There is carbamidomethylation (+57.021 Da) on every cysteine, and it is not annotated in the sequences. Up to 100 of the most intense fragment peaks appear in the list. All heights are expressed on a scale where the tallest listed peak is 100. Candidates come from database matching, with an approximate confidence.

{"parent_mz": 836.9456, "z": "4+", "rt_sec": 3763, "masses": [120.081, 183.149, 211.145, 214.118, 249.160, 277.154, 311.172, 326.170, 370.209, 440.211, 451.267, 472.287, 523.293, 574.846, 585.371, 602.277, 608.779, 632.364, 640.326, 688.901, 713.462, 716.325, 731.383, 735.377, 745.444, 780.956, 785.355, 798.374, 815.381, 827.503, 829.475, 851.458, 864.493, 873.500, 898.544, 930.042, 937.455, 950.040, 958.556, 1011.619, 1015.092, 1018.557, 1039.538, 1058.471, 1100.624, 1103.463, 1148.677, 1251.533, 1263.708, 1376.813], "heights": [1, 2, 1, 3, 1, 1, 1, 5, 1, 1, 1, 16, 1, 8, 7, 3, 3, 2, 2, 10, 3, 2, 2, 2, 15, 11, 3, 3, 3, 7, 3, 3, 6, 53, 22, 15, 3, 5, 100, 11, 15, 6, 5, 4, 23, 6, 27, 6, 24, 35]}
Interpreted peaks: 472.287: y4; 585.371: y5; 713.462: y6; 827.503: y7; 898.544: y8; 1011.619: y9; 1148.677: y10; 574.846: y10²⁺; 1263.708: y11; 632.364: y11²⁺; 1376.813: y12; 688.901: y12²⁺; 745.444: y13²⁺; 780.956: y14²⁺; 873.500: y16²⁺; 930.042: y17²⁺; 958.556: y18²⁺; 1015.092: y19²⁺; 1100.624: y21²⁺; 214.118: b2; 311.172: b3; 815.381: b7; 829.475: y15-NH3²⁺; 864.493: y16-H2O²⁺; 950.040: y18-NH3²⁺; 798.374: b7-NH3; 183.149: int. PI-CO; 211.145: int. PI; 326.170: int. PID; 370.209: int. LANA; 440.211: int. NPID; 602.277: int. PIDFE; 716.325: int. PIDFEN; 120.081: Imm-F
Top candidate: VNPIDFENSEGNLGLANAILDHLANKLPISR (99%)
PTMs: none
Elemental formula: C147H238N42O47
Calculated monoisotopic mass: 3343.7525 Da
Precursor mass error: +0.3 ppm
Matched intensity: 90%
Bonds covered: 19 of 30
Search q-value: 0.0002
Order taken from the database: V1-N2, I4-E7, N8-E10, G11-N12, A16-N17, P28-R31

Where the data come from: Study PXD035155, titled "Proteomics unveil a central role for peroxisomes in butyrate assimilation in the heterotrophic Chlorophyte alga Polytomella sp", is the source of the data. The sample analysed here came from Polytomella sp. SAG 198.80. Protease used: trypsin. Note that the instrument was Q Exactive HF.